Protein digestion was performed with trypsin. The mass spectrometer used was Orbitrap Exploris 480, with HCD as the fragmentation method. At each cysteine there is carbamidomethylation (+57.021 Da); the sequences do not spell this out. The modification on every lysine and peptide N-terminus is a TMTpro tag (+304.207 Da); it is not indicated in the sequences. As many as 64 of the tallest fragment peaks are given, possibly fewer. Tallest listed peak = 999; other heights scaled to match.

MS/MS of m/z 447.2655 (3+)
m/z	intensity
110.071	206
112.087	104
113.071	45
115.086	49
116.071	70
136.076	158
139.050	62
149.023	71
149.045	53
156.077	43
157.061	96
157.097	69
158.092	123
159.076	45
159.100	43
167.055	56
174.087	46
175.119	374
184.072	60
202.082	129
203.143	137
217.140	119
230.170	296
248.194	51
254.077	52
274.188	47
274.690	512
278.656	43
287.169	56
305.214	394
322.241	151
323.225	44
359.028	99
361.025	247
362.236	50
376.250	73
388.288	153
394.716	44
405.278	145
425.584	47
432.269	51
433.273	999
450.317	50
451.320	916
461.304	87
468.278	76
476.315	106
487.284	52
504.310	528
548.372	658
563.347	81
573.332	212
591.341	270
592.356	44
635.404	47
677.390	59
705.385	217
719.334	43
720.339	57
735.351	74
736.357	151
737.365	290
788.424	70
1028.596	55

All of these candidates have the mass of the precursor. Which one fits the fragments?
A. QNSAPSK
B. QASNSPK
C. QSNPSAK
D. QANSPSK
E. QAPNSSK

QASNSPK, listed as B.

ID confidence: high
Fragment assignments: 433.27 -> b1, 451.32 -> y1, 548.37 -> y2, 504.31 -> b2, 274.69 -> y2²⁺, 305.21 -> cleaved tag, 591.34 -> b3, 705.39 -> b4, 573.33 -> b3-H2O, 405.28 -> a1, 202.08 -> internal-SN, 476.32 -> a2, 563.35 -> a3, 184.07 -> internal-SN-H2O, 677.39 -> a4, 487.28 -> b2-NH3, 635.40 -> y3, 174.09 -> internal-SN-CO, 159.08 -> internal-AS